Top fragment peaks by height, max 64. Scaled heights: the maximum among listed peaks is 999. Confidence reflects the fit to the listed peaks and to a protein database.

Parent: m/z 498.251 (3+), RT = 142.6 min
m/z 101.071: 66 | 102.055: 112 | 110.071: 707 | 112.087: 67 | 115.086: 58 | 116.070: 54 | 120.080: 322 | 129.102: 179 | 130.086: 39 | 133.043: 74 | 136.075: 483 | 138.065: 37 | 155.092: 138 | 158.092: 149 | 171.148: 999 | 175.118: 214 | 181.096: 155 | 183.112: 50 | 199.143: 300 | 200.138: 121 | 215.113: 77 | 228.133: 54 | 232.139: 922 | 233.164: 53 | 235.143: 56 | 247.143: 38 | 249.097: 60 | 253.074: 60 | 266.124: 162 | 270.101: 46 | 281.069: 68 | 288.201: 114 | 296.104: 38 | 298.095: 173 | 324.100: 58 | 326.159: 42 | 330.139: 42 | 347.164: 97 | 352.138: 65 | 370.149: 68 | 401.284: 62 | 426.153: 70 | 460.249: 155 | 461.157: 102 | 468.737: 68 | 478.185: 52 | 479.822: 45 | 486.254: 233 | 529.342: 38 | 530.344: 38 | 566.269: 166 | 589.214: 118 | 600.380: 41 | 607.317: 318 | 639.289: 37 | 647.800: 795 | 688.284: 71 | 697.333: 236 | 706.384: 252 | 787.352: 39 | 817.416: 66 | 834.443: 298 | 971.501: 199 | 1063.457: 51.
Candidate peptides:
- VVYC[+57.0215]HQVFLDGR	very strong
Mods: carbamidomethylation on C4
Theoretical neutral mass: 1491.7293 Da
Matched intensity: 82%
Bond coverage: 11 of 11
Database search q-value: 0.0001
Order taken from the database: none
Peak identities:
101.071: Imm-Q
110.071: Imm-H
112.087: Imm-R-17
120.080: Imm-F
133.043: Imm-C(cam)
136.075: Imm-Y
158.092: y1-17
171.148: a2
175.118: y1
199.143: b2
200.138: int QV-28
215.113: y2-17
228.133: int QV
232.139: y2
247.143: int VF
266.124: int HQ
270.101: int C[+57.0215]H-28
296.104: int YC[+57.0215]-28
298.095: int C[+57.0215]H
324.100: int YC[+57.0215]
330.139: y3-17
347.164: y3
426.153: int C[+57.0215]HQ
460.249: y4
461.157: int YC[+57.0215]H
486.254: y8^2
566.269: y9^2
589.214: int YC[+57.0215]HQ
607.317: y5
639.289: y10-17^2
647.800: y10^2
697.333: y11^2
706.384: y6
787.352: b6
817.416: y7-17
834.443: y7
971.501: y8

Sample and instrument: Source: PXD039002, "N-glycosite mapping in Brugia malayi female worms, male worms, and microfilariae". Species sampled: Brugia malayi. Proteolysis was carried out with trypsin. MS used: Q Exactive.